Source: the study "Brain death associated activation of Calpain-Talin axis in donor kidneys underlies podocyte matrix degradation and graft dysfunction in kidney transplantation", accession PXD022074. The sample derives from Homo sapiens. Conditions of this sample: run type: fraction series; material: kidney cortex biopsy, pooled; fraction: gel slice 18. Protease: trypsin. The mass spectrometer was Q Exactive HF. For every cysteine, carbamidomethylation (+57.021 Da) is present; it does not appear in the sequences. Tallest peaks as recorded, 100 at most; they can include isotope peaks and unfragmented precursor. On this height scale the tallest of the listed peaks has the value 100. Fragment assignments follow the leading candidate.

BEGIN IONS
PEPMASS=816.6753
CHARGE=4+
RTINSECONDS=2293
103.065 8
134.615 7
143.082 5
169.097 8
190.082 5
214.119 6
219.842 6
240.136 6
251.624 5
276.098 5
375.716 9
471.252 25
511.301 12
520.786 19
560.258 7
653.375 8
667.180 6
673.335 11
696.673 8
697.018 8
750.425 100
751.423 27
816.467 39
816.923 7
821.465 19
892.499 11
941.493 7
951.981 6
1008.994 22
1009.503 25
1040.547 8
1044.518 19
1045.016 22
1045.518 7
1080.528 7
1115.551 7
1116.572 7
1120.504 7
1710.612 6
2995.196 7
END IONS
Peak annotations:
- 143.082: b2+
- 169.097: int PA
- 214.119: b3+
- 240.136: int AAP
- 375.716: y8++
- 471.252: b10++
- 511.301: y5+
- 520.786: b11++
- 653.375: y7+
- 696.673: b23+++
- 750.425: y8+
- 751.423: y8+ 13C
- 821.465: y9+
- 892.499: y10+
- 941.493: b10+
- 951.981: b20++
- 1008.994: b22++
- 1009.503: b22++ 13C
- 1040.547: b11+
- 1044.518: b23++
- 1045.016: b23++ 13C
- 1045.518: b23++ 13C2
- 1115.551: b25++
Best match: AAAAGRFPAQVPSAHQPSASGGAAAAAAAPAAPAAPR, 90%
Mods: none
Calculated monoisotopic mass: 3262.6708 Da
Intensity explained: 72%
Bonds covered: 13 of 36
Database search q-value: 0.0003
Protein match: E3 ubiquitin-protein ligase ZNRF2 (ZNRF2, Q8NHG8)